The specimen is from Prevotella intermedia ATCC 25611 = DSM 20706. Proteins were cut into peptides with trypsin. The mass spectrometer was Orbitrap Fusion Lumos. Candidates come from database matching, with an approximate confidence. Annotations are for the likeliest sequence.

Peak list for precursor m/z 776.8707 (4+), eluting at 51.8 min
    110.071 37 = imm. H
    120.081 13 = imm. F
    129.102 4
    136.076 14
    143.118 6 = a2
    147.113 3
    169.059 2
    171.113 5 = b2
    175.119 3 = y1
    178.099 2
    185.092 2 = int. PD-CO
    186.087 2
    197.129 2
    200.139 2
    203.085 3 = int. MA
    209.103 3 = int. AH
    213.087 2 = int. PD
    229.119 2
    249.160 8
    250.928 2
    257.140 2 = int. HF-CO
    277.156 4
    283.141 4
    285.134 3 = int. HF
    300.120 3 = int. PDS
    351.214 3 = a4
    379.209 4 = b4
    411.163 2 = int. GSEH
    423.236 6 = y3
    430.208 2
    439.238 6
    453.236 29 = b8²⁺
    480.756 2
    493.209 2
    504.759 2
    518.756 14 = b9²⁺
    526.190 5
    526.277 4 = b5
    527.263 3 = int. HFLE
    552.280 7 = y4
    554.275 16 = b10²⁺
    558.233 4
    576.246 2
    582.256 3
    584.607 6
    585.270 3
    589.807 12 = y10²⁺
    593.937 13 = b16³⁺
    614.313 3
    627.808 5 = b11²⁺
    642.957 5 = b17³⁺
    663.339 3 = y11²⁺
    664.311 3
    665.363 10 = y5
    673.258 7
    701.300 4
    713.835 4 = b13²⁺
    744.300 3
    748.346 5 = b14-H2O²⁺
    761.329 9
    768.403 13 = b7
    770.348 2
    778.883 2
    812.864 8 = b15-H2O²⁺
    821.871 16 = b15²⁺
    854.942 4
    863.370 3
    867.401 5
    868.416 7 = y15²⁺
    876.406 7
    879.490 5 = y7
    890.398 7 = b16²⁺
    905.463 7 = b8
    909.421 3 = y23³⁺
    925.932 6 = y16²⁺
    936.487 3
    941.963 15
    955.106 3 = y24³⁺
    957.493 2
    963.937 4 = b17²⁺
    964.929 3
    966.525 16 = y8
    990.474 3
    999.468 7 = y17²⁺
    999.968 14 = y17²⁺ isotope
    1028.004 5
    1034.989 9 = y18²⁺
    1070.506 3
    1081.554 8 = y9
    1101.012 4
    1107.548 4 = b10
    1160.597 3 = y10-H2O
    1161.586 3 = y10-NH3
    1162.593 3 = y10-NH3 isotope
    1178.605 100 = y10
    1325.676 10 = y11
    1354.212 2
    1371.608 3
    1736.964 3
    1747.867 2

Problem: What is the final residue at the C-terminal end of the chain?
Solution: That is arginine (R).

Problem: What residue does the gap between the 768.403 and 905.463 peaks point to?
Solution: The gap is 137.060, which matches histidine (H), residue mass 137.059.

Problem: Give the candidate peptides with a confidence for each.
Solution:
#1 GLAHFLEHMAFN(deam)GSEHFPDSTLLEFTR, high